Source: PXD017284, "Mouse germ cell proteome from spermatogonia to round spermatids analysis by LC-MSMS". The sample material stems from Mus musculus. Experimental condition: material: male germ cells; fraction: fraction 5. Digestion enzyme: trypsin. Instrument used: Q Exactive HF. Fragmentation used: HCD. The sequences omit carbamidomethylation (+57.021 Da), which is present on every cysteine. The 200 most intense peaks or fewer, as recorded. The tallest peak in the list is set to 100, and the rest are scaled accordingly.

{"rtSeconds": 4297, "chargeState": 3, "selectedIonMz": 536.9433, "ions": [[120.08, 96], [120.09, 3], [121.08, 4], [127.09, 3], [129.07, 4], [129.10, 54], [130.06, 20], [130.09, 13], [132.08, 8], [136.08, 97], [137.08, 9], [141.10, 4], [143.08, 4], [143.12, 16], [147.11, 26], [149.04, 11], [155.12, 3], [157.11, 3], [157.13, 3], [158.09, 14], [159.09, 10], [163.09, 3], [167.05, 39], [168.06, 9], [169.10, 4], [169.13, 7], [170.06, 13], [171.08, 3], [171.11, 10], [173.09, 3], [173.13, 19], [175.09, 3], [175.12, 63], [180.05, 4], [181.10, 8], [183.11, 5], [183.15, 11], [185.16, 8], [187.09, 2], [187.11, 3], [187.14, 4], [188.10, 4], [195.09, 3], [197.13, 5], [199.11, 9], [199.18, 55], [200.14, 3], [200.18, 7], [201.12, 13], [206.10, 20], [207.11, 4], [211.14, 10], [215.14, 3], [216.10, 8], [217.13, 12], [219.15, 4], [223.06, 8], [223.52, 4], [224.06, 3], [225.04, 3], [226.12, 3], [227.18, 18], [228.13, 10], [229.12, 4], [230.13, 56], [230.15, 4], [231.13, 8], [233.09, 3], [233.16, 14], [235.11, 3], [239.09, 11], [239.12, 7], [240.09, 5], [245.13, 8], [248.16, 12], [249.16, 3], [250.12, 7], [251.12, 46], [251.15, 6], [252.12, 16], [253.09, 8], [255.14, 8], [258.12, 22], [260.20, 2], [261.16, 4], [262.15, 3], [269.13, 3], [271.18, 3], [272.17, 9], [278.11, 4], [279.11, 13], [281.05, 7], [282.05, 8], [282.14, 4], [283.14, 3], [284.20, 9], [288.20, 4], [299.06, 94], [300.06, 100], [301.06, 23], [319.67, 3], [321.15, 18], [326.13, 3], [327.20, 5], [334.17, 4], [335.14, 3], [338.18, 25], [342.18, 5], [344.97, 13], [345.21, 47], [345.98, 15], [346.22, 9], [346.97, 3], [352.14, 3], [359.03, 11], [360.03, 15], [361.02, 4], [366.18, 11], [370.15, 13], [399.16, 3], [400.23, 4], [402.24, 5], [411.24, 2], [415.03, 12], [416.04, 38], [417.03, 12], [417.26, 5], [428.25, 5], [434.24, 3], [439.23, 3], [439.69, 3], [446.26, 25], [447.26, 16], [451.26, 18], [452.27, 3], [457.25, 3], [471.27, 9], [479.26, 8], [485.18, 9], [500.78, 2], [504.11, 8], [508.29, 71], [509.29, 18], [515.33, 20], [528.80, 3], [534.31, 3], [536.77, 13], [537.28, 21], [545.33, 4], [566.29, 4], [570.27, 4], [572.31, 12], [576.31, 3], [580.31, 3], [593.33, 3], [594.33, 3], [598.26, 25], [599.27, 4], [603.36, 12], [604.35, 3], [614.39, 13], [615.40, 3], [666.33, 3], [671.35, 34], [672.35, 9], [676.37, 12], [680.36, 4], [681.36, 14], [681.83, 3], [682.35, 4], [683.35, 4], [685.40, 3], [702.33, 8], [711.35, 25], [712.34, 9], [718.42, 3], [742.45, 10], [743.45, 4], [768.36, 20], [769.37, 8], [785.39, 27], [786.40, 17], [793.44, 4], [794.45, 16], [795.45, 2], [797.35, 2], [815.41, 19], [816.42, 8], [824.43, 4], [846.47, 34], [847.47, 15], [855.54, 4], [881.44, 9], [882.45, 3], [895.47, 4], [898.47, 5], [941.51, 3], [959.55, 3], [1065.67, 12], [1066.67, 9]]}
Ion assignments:
| m/z | ion |
|---|---|
| 175.12 | y1 |
| 338.18 | y2 |
| 451.26 | y3 |
| 508.29 | y4 |
| 671.35 | y5 |
| 785.39 | y6 |
| 898.47 | y7 |
| 370.15 | b3 |
| 485.18 | b4 |
| 598.26 | b5 |
| 711.35 | b6 |
| 824.43 | b7 |
| 157.11 | y1-H2O |
| 158.09 | y1-NH3 |
| 321.15 | y2-NH3 |
| 434.24 | y3-NH3 |
| 768.36 | y6-NH3 |
| 881.44 | y7-NH3 |
| 680.36 | y11-NH3++ |
| 352.14 | b3-H2O |
| 570.27 | a5 |
| 683.35 | a6 |
| 334.17 | internal YGL |
| 335.14 | internal NYG |
| 366.18 | internal HN(+0.98)L |
| 479.26 | internal HN(+0.98)LL |
| 136.08 | imm. Y |
| 137.08 | imm. Y isotope |
| 452.27 | y3 isotope |
| 509.29 | y4 isotope |
| 599.27 | b5 isotope |
| 672.35 | y5 isotope |
| 769.37 | y6-NH3 isotope |
| 786.40 | y6 isotope |
| 882.45 | y7-NH3 isotope |
Putative peptide: MTHN(+0.98)LLLNYGLYR, high, 98%
Formula: C73H113N19O20S | Calculated monoisotopic mass: 1607.8130 Da | Precursor error: -3.1 ppm | Matched intensity: 25% | Cleavages seen: 10 of 12 | Residues the ladder does not order: M1-H3